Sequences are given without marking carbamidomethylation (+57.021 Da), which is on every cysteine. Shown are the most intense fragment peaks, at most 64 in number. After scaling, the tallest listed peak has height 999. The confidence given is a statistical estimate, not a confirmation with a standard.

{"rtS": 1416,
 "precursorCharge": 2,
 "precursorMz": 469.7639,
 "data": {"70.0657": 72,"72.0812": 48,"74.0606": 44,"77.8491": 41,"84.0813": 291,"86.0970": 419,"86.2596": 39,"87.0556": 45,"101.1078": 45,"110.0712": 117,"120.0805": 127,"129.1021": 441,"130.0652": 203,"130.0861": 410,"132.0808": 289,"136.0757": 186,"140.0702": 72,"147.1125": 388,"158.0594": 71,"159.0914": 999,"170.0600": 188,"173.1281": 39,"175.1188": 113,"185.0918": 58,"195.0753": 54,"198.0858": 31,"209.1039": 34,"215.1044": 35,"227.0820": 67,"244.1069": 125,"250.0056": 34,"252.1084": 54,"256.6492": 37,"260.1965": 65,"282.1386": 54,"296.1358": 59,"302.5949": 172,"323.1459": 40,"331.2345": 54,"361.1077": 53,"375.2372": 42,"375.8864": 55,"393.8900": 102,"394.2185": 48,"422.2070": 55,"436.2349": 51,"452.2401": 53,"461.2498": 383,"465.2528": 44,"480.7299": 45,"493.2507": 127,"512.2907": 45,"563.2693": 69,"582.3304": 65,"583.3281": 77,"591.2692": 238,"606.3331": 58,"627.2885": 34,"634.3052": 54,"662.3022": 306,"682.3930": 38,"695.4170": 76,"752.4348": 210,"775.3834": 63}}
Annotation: 147.11: y1, 260.20: y2, 331.23: y3, 582.33: y5, 695.42: y6, 752.43: y7, 244.11: b2, 129.10: y1-H2O, 130.09: y1-NH3, 591.27: b5-NH3, 296.14: b5-NH3²⁺, 662.30: b6-NH3, 775.38: b7-NH3, 461.25: prec-NH3²⁺, 209.10: internal-HA, 252.11: internal-NH, 323.15: internal-NHA, 84.08: immonium K-NH3, 86.10: immonium L/I, 87.06: immonium N, 101.11: immonium K, 110.07: immonium H, 159.09: immonium W
Peptide call: WGINHALK (0.99)
Mods: none; Elemental formula: C44H67N13O10; Theoretical neutral mass: 937.5134 Da; Share of listed intensity explained: 61%; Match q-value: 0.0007; Neutral mass: 937.513 Da

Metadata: Species sampled: Aspergillus brasiliensis CBS 101740. Sample details: strain: CBS 101740; material: conidia; treatment: untreated control; dose: 0 J/cm2. The digestion used trypsin. What were the spectra measured on? Q Exactive HF.